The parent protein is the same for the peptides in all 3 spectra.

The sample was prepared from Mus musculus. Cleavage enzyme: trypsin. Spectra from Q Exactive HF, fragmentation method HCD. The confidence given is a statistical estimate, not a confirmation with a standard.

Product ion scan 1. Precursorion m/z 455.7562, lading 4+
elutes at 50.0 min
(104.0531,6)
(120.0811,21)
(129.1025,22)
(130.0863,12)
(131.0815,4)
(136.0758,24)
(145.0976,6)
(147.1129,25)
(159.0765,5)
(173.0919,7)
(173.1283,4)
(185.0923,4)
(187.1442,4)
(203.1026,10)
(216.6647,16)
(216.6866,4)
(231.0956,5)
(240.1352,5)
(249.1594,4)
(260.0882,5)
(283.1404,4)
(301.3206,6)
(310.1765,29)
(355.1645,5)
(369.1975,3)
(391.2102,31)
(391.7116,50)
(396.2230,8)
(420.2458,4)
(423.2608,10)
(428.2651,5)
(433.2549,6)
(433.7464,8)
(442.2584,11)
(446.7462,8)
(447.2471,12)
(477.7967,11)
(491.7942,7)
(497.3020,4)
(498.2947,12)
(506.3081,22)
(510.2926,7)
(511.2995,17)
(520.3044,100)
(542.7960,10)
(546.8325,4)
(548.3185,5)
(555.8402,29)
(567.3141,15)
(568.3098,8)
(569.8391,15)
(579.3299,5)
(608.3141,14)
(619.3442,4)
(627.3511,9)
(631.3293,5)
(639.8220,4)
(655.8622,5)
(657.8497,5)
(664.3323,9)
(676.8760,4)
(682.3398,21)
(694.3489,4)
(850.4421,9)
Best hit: GTPRLRTTVGVDGSLYK - 0.99
Peak identities: y1-H2O 129.1025, y1-NH3 130.0863, a2 131.0815, imm(Y) 136.0758, y1 147.1129, b2 159.0765, TT-H2O internal 185.0923, TT internal 203.1026, DGS internal 260.0882, y2 310.1765, y7(2+) 391.2102, y3 423.2608, b8-H2O(2+) 433.2549, b8-NH3(2+) 433.7464, b8(2+) 442.2584, b9(2+) 491.7942, y4 510.2926, b10-H2O(2+) 511.2995, b10(2+) 520.3044, y5 567.3141, b11(2+) 569.8391, b12(2+) 627.3511, b13(2+) 655.8622, y6-H2O 664.3323, y6 682.3398

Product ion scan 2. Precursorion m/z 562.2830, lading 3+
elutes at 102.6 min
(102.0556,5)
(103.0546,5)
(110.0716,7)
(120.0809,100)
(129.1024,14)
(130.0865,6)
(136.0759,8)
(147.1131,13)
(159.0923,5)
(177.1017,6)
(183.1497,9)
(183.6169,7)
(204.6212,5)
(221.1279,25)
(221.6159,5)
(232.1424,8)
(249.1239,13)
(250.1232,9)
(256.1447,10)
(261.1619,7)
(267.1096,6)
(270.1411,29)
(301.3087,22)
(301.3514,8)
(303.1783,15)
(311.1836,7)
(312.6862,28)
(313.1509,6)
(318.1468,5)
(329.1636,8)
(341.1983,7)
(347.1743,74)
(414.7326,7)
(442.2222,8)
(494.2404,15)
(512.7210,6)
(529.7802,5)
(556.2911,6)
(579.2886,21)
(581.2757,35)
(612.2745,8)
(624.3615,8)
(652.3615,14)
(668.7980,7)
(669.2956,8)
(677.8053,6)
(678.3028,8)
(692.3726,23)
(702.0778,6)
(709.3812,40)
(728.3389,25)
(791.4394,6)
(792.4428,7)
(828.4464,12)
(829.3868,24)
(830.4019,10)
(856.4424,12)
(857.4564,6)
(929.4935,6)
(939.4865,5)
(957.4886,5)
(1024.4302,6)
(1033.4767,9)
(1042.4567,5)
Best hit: GPRMPLGFTFSFPCK - 0.99
Peak identities: imm(F) 120.0809, y1-H2O 129.1024, y1-NH3 130.0865, y1 147.1131, FT-CO internal 221.1279, b4(2+) 221.6159, FT internal 249.1239, y2 250.1232, b5(2+) 270.1411, b3 311.1836, y3-H2O 329.1636, y3 347.1743, b4 442.2222, y4 494.2404, y5 581.2757, a6 624.3615, b6 652.3615, b7 709.3812, y6 728.3389, y7 829.3868, b8 856.4424, b9-H2O 939.4865, b9 957.4886, y9 1033.4767

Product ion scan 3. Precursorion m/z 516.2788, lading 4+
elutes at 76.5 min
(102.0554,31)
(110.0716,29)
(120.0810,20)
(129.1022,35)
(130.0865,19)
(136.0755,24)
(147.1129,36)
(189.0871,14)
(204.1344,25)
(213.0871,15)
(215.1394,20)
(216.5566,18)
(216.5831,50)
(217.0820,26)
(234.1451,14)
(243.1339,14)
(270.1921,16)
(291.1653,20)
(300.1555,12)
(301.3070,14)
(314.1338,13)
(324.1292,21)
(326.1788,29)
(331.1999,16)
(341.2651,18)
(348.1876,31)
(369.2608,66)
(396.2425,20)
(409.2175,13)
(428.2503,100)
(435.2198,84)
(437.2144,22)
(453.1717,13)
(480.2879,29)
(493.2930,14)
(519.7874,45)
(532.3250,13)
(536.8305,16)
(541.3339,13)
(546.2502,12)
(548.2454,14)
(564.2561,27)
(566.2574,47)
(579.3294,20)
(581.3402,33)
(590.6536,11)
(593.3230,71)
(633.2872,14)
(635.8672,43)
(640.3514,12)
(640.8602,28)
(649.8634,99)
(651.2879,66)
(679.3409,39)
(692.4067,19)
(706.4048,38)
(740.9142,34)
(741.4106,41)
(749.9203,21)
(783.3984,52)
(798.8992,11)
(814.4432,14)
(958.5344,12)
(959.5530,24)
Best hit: RLVPDSDVRFLLSESGSGK - 0.99
Peak identities: imm(E) 102.0554, imm(F) 120.0810, y1-H2O 129.1022, y1-NH3 130.0865, y1 147.1129, SE-CO internal 189.0871, y2 204.1344, PD internal 213.0871, SE internal 217.0820, b2 270.1921, y3 291.1653, b6-NH3(2+) 326.1788, a3 341.2651, y4 348.1876, b3 369.2608, y5 435.2198, b9(2+) 519.7874, y6-H2O 546.2502, y6 564.2561, b5 581.3402, b10(2+) 593.3230, y7-H2O 633.2872, y12(2+) 640.3514, b11-H2O(2+) 640.8602, b11(2+) 649.8634, y7 651.2879, b12(2+) 706.4048, b13-H2O(2+) 740.9142, b13-NH3(2+) 741.4106, b13(2+) 749.9203, b7 783.3984, y15(2+) 798.8992, b14(2+) 814.4432
Likely co-fragmented peptide: LEGHELPADLPPHLIPPSK (4+), giving y2 234.1451, b2 243.1339, b3 300.1555, y3 331.1999, y4 428.2503, b4 437.2144, y5 541.3339, b5 566.2574, b6 679.3409

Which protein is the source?
Hexokinase-1 (Hk1, P17710).

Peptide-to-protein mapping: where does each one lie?
GTPRLRTTVGVDGSLYK (458-474), RLVPDSDVRFLLSESGSGK (489-507), GPRMPLGFTFSFPCK (649-663).

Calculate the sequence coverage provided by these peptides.
51 of the 974 residues, or 5%.